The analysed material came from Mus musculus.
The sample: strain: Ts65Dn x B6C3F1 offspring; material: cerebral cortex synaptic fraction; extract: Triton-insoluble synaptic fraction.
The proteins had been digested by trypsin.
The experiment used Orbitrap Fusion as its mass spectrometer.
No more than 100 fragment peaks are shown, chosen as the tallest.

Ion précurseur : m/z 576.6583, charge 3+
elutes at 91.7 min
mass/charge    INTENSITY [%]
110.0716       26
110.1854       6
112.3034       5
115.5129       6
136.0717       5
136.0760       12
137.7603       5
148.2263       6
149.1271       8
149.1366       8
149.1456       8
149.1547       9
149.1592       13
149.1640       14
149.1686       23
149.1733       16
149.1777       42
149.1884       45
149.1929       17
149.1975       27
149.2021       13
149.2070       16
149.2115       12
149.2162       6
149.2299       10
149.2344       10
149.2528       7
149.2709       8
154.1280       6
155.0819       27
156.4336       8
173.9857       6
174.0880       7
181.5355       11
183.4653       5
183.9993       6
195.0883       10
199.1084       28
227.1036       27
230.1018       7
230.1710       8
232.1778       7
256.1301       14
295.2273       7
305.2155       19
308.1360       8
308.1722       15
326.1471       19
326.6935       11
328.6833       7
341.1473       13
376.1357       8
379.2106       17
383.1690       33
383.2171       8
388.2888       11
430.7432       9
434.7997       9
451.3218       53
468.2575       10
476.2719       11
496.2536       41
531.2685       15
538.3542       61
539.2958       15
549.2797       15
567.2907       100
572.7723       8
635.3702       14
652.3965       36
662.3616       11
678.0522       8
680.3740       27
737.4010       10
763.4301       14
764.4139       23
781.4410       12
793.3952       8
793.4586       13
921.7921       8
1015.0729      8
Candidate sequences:
1. STHGLAILGPENSK[+304.2071] 0.99
Precursor mass error: -0.4 ppm | Matched intensity: 55% | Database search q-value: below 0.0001 | From protein: Presequence protease, mitochondrial (Pitrm1, Q8K411) | Residues: 1013-1026 | Protein's organism: Mus musculus | Measured neutral mass: 1726.953 Da | Residues the ladder does not order: S1-H3, G9-P10
Peak labels:
  110.0716 H immonium
  155.0819 internal GP
  195.0883 internal HG
  199.1084 internal PE-CO
  227.1036 internal PE
  305.2155 intact tag
  308.1360 b3-H2O
  308.1722 internal HGL
  326.1471 b3
  341.1473 internal PEN
  379.2106 internal HGLA
  383.1690 b4
  430.7432 y5-H2O++
  451.3218 y1
  468.2575 y6++
  496.2536 b5
  538.3542 y2
  539.2958 a6
  549.2797 b6-H2O
  567.2907 b6
  635.3702 y3-NH3
  652.3965 y3
  662.3616 b7-H2O
  680.3740 b7
  763.4301 y4-H2O
  764.4139 y4-NH3
  781.4410 y4
  793.4586 b8